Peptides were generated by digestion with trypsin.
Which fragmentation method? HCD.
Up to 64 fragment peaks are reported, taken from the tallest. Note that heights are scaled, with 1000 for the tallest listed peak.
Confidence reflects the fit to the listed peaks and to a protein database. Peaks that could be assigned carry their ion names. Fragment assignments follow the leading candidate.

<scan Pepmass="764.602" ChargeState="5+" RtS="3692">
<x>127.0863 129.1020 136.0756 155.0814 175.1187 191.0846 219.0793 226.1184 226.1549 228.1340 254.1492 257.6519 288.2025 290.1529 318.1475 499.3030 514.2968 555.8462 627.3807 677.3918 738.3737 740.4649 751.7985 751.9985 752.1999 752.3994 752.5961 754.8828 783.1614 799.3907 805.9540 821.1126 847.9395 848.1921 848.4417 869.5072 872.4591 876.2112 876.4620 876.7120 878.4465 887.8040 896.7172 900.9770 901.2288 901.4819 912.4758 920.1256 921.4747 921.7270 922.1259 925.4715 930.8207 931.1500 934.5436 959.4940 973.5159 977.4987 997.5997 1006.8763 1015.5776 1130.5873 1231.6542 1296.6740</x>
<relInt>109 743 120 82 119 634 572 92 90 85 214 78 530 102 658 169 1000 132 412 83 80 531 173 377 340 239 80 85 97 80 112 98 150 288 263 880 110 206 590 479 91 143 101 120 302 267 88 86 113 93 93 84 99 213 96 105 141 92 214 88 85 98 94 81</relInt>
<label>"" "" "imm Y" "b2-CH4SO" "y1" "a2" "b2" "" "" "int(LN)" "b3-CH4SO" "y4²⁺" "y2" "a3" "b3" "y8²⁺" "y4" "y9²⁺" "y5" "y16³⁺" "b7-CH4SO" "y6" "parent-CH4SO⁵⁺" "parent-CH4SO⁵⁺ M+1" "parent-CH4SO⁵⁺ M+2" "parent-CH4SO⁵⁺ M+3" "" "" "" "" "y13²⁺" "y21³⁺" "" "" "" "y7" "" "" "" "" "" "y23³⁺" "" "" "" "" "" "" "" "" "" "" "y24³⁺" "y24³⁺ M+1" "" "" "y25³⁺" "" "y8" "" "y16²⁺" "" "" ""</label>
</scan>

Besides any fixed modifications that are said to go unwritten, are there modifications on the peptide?
Yes. Present: oxidation on M1.

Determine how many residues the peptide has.
Residues: 33.

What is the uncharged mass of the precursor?
3817.974 Da [(m/z − 1.00728) × 5].

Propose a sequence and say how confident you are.
M(ox)AVLNEQVKEAEGSSAEYKKEIEELKELLPEIR
Estimated confidence: 0.99
Next best: none

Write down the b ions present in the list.
b2 and b3.